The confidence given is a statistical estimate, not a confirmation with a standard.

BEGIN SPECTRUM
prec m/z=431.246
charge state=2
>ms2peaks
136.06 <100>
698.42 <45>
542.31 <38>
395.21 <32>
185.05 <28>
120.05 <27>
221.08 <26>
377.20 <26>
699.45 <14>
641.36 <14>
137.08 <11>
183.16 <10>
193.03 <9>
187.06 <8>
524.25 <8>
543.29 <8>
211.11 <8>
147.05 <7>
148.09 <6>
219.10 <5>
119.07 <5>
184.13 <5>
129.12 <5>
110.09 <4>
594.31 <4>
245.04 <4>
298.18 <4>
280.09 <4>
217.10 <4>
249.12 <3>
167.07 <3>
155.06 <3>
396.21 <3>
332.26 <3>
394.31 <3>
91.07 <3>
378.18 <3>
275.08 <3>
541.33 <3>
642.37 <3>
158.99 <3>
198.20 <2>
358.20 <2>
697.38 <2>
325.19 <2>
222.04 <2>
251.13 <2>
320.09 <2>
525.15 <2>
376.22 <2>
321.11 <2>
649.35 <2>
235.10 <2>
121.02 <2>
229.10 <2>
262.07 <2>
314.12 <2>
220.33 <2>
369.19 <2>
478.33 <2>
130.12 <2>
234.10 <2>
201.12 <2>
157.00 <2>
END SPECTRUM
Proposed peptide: YGVFPLR(+10.01) [99%]
Molecular formula: C36[13C]6H62N6[15N]4O9
Bonds covered: 6 of 6
Peak labels:
- 185.05: y1 +R(+10.01)
- 298.18: y2 +L
- 395.21: y3 +P
- 542.31: y4 +F
- 641.36: y5 +V
- 698.42: y6 +G
- 221.08: b2 +YG
- 320.09: b3 +V
- 167.07: y1-H2O
- 377.20: y3-H2O
- 193.03: a2
- 649.35: a6
- 120.05: immonium F
- 396.21: y3 isotope
- 543.29: y4 isotope
- 642.37: y5 isotope
- 699.45: y6 isotope

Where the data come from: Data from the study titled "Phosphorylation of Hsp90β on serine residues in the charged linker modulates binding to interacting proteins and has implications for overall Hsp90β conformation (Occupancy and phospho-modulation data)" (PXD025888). Organism: Homo sapiens. Mass spectrometer used: Orbitrap Fusion. Expect fragment mass errors of up to 0.5 m/z.